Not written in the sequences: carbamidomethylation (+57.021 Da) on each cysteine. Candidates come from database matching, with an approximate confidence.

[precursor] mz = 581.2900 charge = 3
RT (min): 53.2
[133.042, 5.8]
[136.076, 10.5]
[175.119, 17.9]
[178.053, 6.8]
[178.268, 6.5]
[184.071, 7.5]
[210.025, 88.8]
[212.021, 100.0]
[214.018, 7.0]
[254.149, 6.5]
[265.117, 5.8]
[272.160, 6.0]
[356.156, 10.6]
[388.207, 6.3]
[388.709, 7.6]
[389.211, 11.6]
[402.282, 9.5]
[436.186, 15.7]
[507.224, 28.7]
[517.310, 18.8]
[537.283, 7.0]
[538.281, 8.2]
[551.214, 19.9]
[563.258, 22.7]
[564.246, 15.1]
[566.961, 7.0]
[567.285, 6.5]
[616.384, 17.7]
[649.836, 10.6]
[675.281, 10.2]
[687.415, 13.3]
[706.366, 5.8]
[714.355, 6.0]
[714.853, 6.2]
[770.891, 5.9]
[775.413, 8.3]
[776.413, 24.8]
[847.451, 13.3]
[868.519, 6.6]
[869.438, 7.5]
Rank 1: (+43.01)-SALEHSVQCAVDVKR
Probability correct: 0.90
Alternative assignments: none close
Modifications: carbamylation on the N-terminus
Elemental formula: C71H120N24O25S
Calculated monoisotopic mass: 1740.8577 Da
Backbone bonds with an ion: 9 of 14
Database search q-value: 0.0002
Protein match: Catalase (Cat, P24270)
Residues: 417-431
Protein's organism: Mus musculus
Neutral mass: 1740.848 Da
Stretches of unproven order: S1-A2, H5-Q8, V13-K14
Annotated peaks: 133.042 = imm(C(cam)), 175.119 = y1, 184.071 = b2-H2O, 402.282 = y3, 517.310 = y4, 563.258 = b5-H2O, 616.384 = y5, 649.836 = y11++, 687.415 = y6, 714.355 = y12++, 714.853 = y12++ 13C, 770.891 = y13++, 847.451 = y7

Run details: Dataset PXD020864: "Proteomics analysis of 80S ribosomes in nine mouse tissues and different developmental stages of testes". Taxon: Mus musculus. Sample conditions: material: liver; time: adult; extract: 80S ribosome (monosome) proteins. Enzyme: trypsin. Acquisition: HCD on Orbitrap Fusion Lumos.